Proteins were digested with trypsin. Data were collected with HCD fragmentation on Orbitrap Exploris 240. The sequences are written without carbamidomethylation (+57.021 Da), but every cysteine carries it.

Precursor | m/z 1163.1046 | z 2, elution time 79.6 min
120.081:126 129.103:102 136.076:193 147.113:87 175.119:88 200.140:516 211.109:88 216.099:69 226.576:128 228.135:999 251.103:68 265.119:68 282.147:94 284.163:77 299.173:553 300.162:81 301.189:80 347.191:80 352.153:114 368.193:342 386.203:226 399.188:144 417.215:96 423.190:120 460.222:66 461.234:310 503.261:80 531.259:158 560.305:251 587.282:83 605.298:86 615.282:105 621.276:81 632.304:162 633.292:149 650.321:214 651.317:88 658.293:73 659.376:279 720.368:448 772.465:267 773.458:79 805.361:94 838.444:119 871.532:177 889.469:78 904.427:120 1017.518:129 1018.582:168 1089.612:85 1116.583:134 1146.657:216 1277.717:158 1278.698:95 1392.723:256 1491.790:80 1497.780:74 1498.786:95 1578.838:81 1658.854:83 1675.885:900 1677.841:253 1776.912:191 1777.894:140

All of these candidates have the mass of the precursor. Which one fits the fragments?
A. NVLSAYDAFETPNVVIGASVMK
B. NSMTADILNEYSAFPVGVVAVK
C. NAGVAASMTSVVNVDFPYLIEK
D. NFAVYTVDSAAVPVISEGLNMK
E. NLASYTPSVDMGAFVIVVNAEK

Answer: E (NLASYTPSVDMGAFVIVVNAEK).

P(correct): 99%
Fragment matches: 120.081 = imm F | 129.103 = y1-H2O+ | 136.076 = imm Y | 147.113 = y1+ | 200.140 = a2+ | 211.109 = b2-NH3+ | 228.135 = b2+ | 251.103 = SY internal | 265.119 = YT internal | 282.147 = b3-NH3+ | 284.163 = PSV internal | 299.173 = b3+ | 347.191 = y3+ | 352.153 = SYT internal | 368.193 = b4-H2O+ | 386.203 = b4+ | 399.188 = PSVD internal | 423.190 = ASYT internal | 461.234 = y4+ | 531.259 = b5-H2O+ | 560.305 = y5+ | 632.304 = b6-H2O+ | 633.292 = b6-NH3+ | 650.321 = b6+ | 659.376 = y6+ | 772.465 = y7+ | 838.444 = y16++ | 871.532 = y8+ | 1018.582 = y9+ | 1089.612 = y10+ | 1146.657 = y11+ | 1277.717 = y12+ | 1392.723 = y13+ | 1491.790 = y14+ | 1578.838 = y15+ | 1658.854 = y16-NH3+ | 1675.885 = y16+ | 1776.912 = y17+